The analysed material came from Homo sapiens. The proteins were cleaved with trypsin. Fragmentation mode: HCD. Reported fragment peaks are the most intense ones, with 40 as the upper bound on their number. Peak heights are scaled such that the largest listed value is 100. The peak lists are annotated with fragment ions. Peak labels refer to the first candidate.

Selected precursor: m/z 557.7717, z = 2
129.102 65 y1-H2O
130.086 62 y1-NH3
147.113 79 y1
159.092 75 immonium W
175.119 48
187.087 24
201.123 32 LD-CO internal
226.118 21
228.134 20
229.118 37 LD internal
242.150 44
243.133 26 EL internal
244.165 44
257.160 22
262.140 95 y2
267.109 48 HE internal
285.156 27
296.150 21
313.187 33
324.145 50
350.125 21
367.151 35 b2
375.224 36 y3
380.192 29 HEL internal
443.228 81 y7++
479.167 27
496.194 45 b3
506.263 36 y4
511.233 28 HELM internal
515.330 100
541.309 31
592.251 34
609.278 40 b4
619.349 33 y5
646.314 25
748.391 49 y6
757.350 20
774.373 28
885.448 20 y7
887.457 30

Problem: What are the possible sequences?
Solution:
- [+43.0058]-WHELMLDK, probability 99%

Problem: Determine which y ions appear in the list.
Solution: y1, y2, y3, y4, y5, y6 and y7.